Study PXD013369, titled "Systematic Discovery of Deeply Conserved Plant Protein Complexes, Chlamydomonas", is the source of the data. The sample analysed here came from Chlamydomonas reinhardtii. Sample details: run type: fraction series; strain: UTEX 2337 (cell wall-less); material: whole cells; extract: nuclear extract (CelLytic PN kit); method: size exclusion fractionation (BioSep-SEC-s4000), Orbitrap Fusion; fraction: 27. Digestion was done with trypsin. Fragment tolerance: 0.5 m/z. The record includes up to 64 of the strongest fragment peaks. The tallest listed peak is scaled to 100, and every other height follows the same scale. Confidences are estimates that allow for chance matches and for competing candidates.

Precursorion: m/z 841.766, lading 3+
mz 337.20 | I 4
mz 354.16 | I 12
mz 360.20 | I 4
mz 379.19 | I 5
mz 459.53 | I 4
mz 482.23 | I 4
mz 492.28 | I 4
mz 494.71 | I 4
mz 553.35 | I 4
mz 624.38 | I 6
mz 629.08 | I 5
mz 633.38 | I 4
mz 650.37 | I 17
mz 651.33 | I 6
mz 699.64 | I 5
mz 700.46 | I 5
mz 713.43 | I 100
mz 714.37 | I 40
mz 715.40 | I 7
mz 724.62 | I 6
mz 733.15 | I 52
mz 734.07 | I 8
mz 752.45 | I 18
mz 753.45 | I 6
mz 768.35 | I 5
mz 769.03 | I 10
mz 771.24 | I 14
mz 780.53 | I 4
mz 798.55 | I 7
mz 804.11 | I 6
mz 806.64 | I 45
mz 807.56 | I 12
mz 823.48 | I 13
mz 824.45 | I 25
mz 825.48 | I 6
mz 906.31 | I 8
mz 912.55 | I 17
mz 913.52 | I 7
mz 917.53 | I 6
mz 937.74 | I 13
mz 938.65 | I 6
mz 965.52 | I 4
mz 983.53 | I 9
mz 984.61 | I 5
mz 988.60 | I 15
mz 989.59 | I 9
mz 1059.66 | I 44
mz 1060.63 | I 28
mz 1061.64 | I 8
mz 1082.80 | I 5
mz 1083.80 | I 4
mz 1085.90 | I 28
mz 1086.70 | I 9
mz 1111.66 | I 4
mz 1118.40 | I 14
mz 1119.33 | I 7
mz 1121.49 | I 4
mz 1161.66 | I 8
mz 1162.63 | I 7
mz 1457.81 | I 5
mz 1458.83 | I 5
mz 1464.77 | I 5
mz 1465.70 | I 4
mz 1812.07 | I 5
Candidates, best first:
1. NPAAPAQPVAAAPQQQAAQPQQAGGR, 0.90
Theoretical neutral mass: 2522.2738 Da
Bond coverage: 11 of 25
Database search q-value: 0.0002
From protein: ATP-dependent RNA helicase (CHLRE_16g661900v5, A0A2K3CTK9)
Location: 618-643
Order not fixed by the main ion series: N1-A4, P5-Q7, P8-A10, P13-Q15, A18-Q19, P20-Q22, G24-R26
Labelled peaks:
m/z 337.20: b4-NH3
m/z 354.16: b4
m/z 360.20: y4
m/z 492.28: y10++
m/z 633.38: b7-NH3
m/z 650.37: b7
m/z 651.33: b7 isotope
m/z 713.43: y7
m/z 714.37: y7 isotope
m/z 733.15: y14++
m/z 768.35: y15++
m/z 771.24: b16++
m/z 804.11: y16++
m/z 806.64: b17++
m/z 823.48: y8-H2O
m/z 824.45: y8-NH3
m/z 825.48: y8-NH3 isotope
m/z 906.31: b19++
m/z 912.55: y9
m/z 913.52: y9 isotope
m/z 917.53: b10
m/z 937.74: y19++
m/z 965.52: y10-H2O
m/z 983.53: y10
m/z 984.61: y10 isotope
m/z 988.60: b11
m/z 989.59: b11 isotope
m/z 1059.66: b12
m/z 1060.63: b12 isotope
m/z 1082.80: b22++
m/z 1085.90: y22++
m/z 1111.66: y11
m/z 1118.40: b23++
m/z 1464.77: y14
m/z 1465.70: y14 isotope